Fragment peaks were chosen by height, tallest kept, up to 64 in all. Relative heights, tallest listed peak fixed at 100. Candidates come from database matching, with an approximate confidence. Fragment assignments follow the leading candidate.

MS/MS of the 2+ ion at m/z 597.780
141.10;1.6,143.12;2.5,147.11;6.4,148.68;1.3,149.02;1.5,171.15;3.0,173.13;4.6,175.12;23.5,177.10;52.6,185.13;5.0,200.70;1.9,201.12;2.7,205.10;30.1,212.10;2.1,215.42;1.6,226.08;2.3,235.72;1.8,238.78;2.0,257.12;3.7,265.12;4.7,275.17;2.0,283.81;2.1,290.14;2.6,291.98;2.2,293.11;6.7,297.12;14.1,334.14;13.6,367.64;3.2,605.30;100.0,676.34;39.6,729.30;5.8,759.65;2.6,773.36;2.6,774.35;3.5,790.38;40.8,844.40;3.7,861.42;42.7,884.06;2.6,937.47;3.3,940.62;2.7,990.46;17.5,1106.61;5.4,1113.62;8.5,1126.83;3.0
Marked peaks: 175.12 [y1], 177.10 [a2], 205.10 [b2], 257.12 [internal ANA], 290.14 [y2], 334.14 [b3], 605.30 [y5], 676.34 [y6], 773.36 [y7-17], 790.38 [y7], 844.40 [y8-17], 861.42 [y8], 990.46 [y9]
Putative peptide: GFEANAPAFDR
Posterior probability: 0.99
Chemical formula: C53H75N15O17
Theoretical neutral mass: 1193.5465 Da
Intensity explained: 77%
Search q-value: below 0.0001
From protein: Synaptojanin-1 (Synj1, Q8CHC4)
Species: Mus musculus
Residues whose order the peaks leave open: G1-F2, P7-F9

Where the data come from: Sample from Mus musculus. The sample: material: RNA pull-down eluate from differentiated neuronal cell lysate; extract: desthiobiotinylated RNA affinity purification. The protease used was trypsin. Measurements were performed with Q Exactive HF as the instrument. Note that fragments of known charge are reported as if singly charged.